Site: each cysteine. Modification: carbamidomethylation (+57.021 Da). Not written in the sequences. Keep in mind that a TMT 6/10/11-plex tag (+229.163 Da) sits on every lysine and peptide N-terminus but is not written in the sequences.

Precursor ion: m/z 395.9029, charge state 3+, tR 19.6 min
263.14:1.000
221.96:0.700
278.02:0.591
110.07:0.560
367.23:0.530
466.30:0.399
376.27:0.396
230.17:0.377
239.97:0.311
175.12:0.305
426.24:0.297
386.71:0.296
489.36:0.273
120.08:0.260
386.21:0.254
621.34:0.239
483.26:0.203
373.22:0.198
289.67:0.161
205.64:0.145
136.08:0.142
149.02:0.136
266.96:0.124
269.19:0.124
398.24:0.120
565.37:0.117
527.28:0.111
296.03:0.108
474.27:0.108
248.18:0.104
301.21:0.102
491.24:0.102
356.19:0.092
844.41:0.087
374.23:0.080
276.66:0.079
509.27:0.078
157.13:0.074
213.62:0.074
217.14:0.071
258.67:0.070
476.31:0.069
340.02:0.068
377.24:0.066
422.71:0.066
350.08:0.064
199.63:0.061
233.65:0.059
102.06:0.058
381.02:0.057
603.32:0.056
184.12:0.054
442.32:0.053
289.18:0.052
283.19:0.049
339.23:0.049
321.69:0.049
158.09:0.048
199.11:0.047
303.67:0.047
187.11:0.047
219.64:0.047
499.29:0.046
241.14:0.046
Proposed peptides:
* HVVFTPTR 0.99
Modifications: only the fixed ones
Formula: C52[13C]4H89N14[15N]O13
Calculated monoisotopic mass: 1184.6869 Da
Precursor mass error: -0.0 ppm
Matched intensity: 34%
Taxon: Oceanidesulfovibrio marinus
Order not shown by the fragments: P6-T7
Interpreted peaks:
| m/z | ion |
|---|---|
| 110.07 | immonium H |
| 367.23 | b1 |
| 466.30 | b2 |
| 230.17 | whole tag |
| 175.12 | y1 |
| 120.08 | immonium F |
| 621.34 | y5 |
| 373.22 | y3 |
| 398.24 | b5-H2O++ |
| 565.37 | b3 |
| 474.27 | y4 |
| 356.19 | y3-NH3 |
| 233.65 | b2++ |
| 603.32 | y5-H2O |
| 184.12 | b1++ |
| 283.19 | b3++ |
| 339.23 | a1 |
| 158.09 | y1-NH3 |
| 187.11 | y3++ |

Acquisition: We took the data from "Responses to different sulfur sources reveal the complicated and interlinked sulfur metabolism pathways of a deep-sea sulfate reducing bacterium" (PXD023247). The sample was prepared from Oceanidesulfovibrio marinus. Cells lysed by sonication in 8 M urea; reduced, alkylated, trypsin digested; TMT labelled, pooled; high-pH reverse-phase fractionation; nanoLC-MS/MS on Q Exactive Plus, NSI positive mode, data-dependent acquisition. The sample: run type: fraction series; strain: CS1; material: cells. The proteins were cleaved with trypsin. The spectra come from Q Exactive Plus, and fragmentation was by HCD.